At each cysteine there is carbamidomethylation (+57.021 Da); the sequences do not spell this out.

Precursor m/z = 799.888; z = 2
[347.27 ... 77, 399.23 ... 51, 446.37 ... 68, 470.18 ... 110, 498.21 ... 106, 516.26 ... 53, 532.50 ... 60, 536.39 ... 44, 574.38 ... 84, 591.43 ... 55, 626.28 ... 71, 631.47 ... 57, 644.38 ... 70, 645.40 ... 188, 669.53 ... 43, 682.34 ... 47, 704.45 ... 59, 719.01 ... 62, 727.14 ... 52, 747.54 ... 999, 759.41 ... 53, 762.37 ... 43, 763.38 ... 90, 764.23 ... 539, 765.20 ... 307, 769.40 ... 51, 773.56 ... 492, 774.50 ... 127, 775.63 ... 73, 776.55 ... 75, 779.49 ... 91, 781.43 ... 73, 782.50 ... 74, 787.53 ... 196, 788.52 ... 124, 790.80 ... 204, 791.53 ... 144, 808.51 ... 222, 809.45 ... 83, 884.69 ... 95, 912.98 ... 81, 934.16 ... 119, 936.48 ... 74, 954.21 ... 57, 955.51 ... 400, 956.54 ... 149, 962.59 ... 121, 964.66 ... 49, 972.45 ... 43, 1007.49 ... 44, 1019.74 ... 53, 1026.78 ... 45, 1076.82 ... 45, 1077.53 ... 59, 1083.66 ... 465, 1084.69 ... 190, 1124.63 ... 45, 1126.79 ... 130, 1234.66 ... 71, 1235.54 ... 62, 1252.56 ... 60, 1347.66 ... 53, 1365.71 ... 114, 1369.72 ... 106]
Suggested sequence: EDDGVQFYAQVISK
Reliability: near certain, 99%
Next best: none close
Theoretical neutral mass: 1597.7624 Da; Intensity explained: 37%; Precursor neutral mass: 1597.761 Da; Order not shown by the fragments: E1-V5, S13-K14
Identified fragments: 347.27 y3; 399.23 b4-H2O; 446.37 y4; 498.21 b5-H2O; 516.26 b5; 574.38 y5; 626.28 b6-H2O; 644.38 b6; 645.40 y6; 763.38 a7; 790.80 p-H2O^2+; 808.51 y7; 809.45 y7 isotope; 936.48 b8-H2O; 955.51 y8; 956.54 y8 isotope; 1007.49 b9-H2O; 1083.66 y9; 1084.69 y9 isotope; 1234.66 b11-H2O; 1252.56 b11; 1347.66 b12-H2O; 1365.71 b12

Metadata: The sample is from Eubacterium limosum. Experimental condition: strain: ATCC 8486; material: cells; medium: defined medium with 50 mM proline betaine; treatment: growth substrate proline betaine. The sample was digested using trypsin. Which instrument? Orbitrap Fusion. Low-resolution MS/MS; allow 0.5 m/z on fragment masses.